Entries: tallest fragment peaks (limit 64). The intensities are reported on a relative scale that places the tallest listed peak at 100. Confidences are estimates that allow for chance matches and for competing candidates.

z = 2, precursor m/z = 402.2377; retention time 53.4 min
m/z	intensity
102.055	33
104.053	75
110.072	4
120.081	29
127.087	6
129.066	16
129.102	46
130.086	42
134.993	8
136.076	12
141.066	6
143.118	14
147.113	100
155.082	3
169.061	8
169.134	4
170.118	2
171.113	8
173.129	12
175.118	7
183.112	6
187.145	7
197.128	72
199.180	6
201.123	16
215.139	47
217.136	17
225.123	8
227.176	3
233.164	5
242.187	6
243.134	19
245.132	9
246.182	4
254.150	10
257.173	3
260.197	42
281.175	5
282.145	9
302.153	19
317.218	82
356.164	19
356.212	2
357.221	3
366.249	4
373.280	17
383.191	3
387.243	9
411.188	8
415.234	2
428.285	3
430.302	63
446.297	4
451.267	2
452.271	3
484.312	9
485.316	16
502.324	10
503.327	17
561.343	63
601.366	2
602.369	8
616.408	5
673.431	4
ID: EIMLGLK [confident]
PTMs: none; Molecular formula: C36H66N8O10S; Error: -1.8 ppm; Backbone bonds with an ion: 5 of 6; Protein match: Glutamine--fructose-6-phosphate aminotransferase [isomerizing] 1 (GFPT1, Q06210); Location: 523-529; Organism: Homo sapiens
Ion assignments:
| m/z | ion |
|---|---|
| 102.055 | a1 |
| 104.053 | imm. M |
| 129.102 | y1-18 |
| 130.086 | y1-17 |
| 143.118 | int(LG-28) |
| 147.113 | y1 |
| 171.113 | int(LG) |
| 215.139 | a2 |
| 217.136 | int(IM-28) |
| 225.123 | b2-18 |
| 242.187 | y2-18 |
| 243.134 | b2 |
| 245.132 | int(IM) |
| 260.197 | y2 |
| 281.175 | y5^2+ |
| 302.153 | int(MLG) |
| 317.218 | y3 |
| 356.164 | b3-18 |
| 415.234 | int(IMLG) |
| 430.302 | y4 |
| 561.343 | y5 |

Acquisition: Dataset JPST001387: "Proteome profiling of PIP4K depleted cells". organism=Homo sapiens. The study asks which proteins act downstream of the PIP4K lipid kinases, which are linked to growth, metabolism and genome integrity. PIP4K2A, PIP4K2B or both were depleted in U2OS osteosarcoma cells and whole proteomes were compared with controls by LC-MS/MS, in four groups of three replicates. Protease used: trypsin. Which instrument? Q Exactive.